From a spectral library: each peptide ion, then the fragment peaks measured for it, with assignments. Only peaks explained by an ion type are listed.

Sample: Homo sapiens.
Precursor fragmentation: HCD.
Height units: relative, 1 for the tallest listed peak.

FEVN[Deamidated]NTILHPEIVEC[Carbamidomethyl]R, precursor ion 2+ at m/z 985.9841
110.071   0.09 "imm(H)" / 120.081   0.14 "imm(F)" / 175.119   0.09 "y1" / 216.097   0.02 "int. NT" / 227.102   0.03 "int. PE" / 229.118   0.02 "int. EV" / 230.076   0.03 "int. N[Deamidated]N" / 249.123   0.12 "a2"
251.149   0.04 "int. LH" / 277.117   0.28 "b2" / 311.171   0.02 "int. NTI-18" / 313.114   0.06 "int. N[Deamidated]NT-18" / 318.122   0.02 "y2-17" / 329.144   0.05 "int. VN[Deamidated]N" / 329.181   0.02 "int. NTI" / 331.124   0.07 "int. N[Deamidated]NT"
335.149   0.22 "y2" / 376.185   0.03 "b3" / 444.207   0.03 "int. N[Deamidated]NTI" / 464.190   0.05 "y3" / 511.244   0.03 "y8-18^2" / 520.253   0.08 "y8^2" / 563.258   0.07 "y4" / 633.332   0.02 "y10^2"
676.347   0.08 "y5" / 683.857   0.03 "y11^2" / 684.362   0.03 "y11^2 isotope" / 706.301   0.03 "b6" / 740.879   0.14 "y12^2" / 798.395   0.13 "y13^2" / 805.389   0.05 "y6" / 839.410   0.02 "y14-17^2"
847.928   0.09 "y14^2" / 885.407   0.03 "y7-17" / 902.437   1.00 "y7" / 915.441   0.03 "b8-17" / 976.985   0.05 "precursor-18^2" / 1039.495   0.46 "y8" / 1052.511   0.02 "b9-17" / 1069.528   0.13 "b9"
1152.580   0.31 "y9" / 1265.665   0.08 "y10" / 1366.706   0.08 "y11" / 1480.740   0.03 "y12" / 1595.789   0.06 "y13"
Confidence: 95%